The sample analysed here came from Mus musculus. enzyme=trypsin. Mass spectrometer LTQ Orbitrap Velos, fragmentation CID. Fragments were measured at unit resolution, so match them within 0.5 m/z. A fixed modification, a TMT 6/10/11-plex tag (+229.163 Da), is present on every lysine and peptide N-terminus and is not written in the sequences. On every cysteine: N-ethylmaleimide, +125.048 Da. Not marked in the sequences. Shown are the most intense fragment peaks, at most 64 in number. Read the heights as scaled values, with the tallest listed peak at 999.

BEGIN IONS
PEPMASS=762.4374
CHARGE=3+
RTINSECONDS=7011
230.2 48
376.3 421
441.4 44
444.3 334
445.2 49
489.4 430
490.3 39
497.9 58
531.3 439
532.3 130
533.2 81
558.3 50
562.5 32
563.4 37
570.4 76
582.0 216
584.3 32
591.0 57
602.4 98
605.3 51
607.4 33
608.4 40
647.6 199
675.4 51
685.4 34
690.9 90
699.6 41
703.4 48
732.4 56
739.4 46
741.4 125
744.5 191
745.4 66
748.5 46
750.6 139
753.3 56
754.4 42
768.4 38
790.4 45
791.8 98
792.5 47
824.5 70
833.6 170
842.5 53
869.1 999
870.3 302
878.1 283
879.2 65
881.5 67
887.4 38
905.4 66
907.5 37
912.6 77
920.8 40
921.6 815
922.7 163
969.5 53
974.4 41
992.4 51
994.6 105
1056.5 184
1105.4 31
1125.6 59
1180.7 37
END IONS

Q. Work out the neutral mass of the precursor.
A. 2284.290 Da, obtained as 3 × (m/z − 1.00728).

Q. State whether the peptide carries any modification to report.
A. No modification to report.

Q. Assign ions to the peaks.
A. 444.3 [y(4)], 531.3 [y(5)], 602.4 [y(6)], 703.4 [y(7)], 790.4 [y(8)], 905.4 [y(9)], 992.4 [y(10)], 1105.4 [y(11)], 558.3 [b(3)], 768.4 [b(5)], 881.5 [b(6)], 994.6 [b(7)], 1180.7 [b(9)], 647.6 [b(10)++], 690.9 [b(11)++], 748.5 [b(12)++], 791.8 [b(13)++], 878.1 [b(15)++], 921.6 [b(16)++], 1056.5 [b(19)++], 584.3 [y(6)-H2O], 685.4 [y(7)-H2O], 887.4 [y(9)-H2O], 833.6 [b(14)-H2O++], 869.1 [b(15)-H2O++], 750.6 [b(5)-H2O or y(15)-H2O++], 445.2 [y(4) M+1], 532.3 [y(5) M+1]

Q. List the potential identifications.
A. {"SLQPLLISVLSDSTASPTAR": "99%"}

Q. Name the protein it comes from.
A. Interferon-related developmental regulator 2 (Ifrd2, Q9D8U0), residues 161 to 180.

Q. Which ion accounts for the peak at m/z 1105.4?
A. At m/z 1105.4 the ion is y(11), which denotes the last 11 residues (LSDSTASPTAR), charge 1+.